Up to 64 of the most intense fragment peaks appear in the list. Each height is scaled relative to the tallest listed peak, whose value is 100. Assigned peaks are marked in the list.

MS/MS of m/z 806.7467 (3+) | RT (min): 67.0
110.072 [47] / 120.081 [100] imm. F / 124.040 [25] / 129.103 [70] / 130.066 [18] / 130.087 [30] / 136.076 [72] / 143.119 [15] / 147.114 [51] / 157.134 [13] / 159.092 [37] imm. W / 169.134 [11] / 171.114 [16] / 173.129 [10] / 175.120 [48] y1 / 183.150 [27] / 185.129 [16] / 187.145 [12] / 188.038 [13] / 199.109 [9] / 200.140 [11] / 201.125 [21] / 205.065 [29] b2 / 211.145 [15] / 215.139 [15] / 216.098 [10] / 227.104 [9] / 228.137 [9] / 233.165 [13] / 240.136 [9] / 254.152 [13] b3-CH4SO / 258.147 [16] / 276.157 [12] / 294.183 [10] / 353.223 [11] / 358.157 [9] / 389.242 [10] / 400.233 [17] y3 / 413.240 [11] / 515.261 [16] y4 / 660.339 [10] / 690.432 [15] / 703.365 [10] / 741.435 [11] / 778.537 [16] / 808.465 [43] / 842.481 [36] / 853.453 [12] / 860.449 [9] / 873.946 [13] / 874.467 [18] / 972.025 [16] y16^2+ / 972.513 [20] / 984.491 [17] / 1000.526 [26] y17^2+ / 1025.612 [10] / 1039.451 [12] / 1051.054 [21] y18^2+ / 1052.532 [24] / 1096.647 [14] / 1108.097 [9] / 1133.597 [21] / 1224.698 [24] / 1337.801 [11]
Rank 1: GM[Oxidation]LTGPVTILNWSFVRDDQPR
Estimated confidence: 90%
Chemical formula: C107H168N30O32S
Matched intensity: 24%
Backbone bonds with an ion: 7 of 20
Observed mass: 2417.218 Da
Order taken from the database: G1-M2, P6-D17, Q19-P20

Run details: Cleavage enzyme: trypsin. For these spectra the fragmentation method was HCD.